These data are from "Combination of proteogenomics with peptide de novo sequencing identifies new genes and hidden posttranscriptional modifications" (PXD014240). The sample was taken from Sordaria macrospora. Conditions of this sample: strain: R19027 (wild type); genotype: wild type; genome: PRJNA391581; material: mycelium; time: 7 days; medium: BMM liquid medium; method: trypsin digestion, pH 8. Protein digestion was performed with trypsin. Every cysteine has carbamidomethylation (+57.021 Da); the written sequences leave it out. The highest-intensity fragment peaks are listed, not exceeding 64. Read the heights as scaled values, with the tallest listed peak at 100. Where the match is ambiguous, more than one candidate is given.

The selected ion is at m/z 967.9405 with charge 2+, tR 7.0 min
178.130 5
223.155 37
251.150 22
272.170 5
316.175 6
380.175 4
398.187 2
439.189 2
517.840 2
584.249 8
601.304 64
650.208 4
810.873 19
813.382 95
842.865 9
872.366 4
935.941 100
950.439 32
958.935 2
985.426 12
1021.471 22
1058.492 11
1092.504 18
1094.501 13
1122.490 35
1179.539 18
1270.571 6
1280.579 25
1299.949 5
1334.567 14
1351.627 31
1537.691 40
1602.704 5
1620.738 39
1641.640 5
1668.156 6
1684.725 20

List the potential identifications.
HIM(+15.99)GEATSAAHPDGSANPR - 0.99

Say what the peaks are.
y2 272.17, y6 601.30, y8 813.38, y9 950.44, y10 1021.47, y11 1092.50, y12 1179.54, y13 1280.58, y14 1351.63, y16 1537.69, y17 1684.73, y17(2+) 842.87, b2 251.15, b3 398.19, b5 584.25, b10 985.43, b11 1122.49, b13 1334.57, b3-H2O 380.18, b11-CH4SO 1058.49, b13-CH4SO 1270.57, b18-NH3(2+) 872.37, a2 223.16, a11 1094.50, prec-CH4SO(2+) 935.94, prec-H2O(2+) 958.94

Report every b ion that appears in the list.
b2, b3, b5, b10, b11 and b13.

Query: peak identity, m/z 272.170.
The peak at m/z 272.170 belongs to y2, i.e. the last 2 residues (PR), charge 1+.

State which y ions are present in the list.
y2, y6, y8, y9, y10, y11, y12, y13, y14, y16 and y17.